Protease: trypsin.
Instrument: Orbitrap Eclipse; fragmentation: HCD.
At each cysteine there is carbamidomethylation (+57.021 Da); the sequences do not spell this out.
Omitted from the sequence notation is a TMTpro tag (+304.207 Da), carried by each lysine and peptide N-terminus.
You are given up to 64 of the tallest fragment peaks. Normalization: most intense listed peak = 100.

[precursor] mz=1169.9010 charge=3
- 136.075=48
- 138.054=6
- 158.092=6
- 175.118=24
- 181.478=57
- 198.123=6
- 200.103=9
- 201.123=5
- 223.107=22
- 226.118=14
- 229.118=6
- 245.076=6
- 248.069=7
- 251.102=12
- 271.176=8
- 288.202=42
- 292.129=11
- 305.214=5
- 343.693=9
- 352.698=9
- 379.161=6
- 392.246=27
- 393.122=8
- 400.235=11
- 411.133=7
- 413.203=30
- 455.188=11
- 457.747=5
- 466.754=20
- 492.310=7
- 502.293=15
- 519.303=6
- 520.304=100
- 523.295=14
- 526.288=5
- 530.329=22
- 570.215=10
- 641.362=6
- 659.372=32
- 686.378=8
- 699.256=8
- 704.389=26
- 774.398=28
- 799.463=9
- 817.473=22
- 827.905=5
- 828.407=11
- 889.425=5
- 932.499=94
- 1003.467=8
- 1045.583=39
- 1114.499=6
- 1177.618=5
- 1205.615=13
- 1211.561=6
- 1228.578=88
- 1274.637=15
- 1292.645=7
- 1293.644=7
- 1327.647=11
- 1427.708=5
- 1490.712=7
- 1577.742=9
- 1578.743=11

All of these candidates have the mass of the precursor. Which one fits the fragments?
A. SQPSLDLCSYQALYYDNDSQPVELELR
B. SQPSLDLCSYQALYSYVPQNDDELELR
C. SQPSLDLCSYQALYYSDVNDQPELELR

Answer: B

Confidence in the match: 0.99
Interpreted peaks: 175.118 is y1 | 288.202 is y2 | 530.329 is y4 | 659.372 is y5 | 774.398 is y6 | 889.425 is y7 | 1003.467 is y8 | 1228.578 is y10 | 1327.647 is y11 | 1490.712 is y12 | 1577.742 is y13 | 392.246 is b1 | 520.304 is b2 | 704.389 is b4 | 817.473 is b5 | 932.499 is b6 | 1045.583 is b7 | 1205.615 is b8 | 1292.645 is b9 | 158.092 is y1-NH3 | 271.176 is y2-NH3 | 641.362 is y5-H2O | 1114.499 is y9-NH3 | 1211.561 is y10-NH3 | 502.293 is b2-H2O | 686.378 is b4-H2O | 799.463 is b5-H2O | 1274.637 is b9-H2O | 492.310 is a2 | 1177.618 is a8 | 198.123 is int(QP-CO) | 200.103 is int(QA) | 201.123 is int(SL) | 223.107 is int(SY-CO) | 226.118 is int(QP) | 229.118 is int(LD) | 245.076 is int(DE) | 248.069 is int(CS) | 251.102 is int(SY) | 292.129 is int(YQ) | 379.161 is int(SYQ) | 393.122 is int(CSY-H2O) | 411.133 is int(CSY) | 413.203 is int(PSLD) | 455.188 is int(PQND) | 526.288 is int(PSLDL) | 570.215 is int(PQNDD) | 699.256 is int(PQNDDE) | 136.075 is Y immonium | 305.214 is tag ion | 1293.644 is b9 isotope | 1578.743 is y13 isotope